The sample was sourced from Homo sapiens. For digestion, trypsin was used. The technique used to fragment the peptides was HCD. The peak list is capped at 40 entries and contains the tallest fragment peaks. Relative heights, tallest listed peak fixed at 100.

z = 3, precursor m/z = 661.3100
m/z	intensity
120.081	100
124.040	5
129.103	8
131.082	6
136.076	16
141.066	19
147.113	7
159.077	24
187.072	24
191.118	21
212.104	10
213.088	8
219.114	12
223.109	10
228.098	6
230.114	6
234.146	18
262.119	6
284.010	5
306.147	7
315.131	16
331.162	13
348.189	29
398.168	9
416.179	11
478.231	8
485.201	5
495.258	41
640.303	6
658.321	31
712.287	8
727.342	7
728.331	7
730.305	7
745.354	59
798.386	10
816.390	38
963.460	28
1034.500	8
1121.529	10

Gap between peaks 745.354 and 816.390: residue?
The gap equals 71.036 and corresponds to alanine (A), which has a residue mass of 71.037.

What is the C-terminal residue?
Lysine, symbol K.

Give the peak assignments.
120.081 → imm. F
129.103 → y1-H2O+
136.076 → imm. Y
147.113 → y1+
159.077 → a2+
187.072 → b2+
191.118 → internal AF-CO
212.104 → internal QT-H2O
219.114 → internal AF
230.114 → internal QT
234.146 → y2+
262.119 → internal FN
306.147 → internal SAF
315.131 → b3+
331.162 → y3-NH3+
348.189 → y3+
398.168 → b4-H2O+
416.179 → b4+
478.231 → y4-NH3+
485.201 → b5-H2O+
495.258 → y4+
658.321 → y5+
727.342 → y6-H2O+
728.331 → y6-NH3+
730.305 → b8-H2O+
745.354 → y6+
798.386 → y7-H2O+
816.390 → y7+
963.460 → y8+
1034.500 → y9+
1121.529 → y10+

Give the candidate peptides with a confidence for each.
* GEQTSSGTLSAFASYFNSK - confident, 99%

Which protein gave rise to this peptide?
Disabled homolog 2 (DAB2, P98082), residues 671 to 689.

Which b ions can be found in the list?
b2, b3 and b4.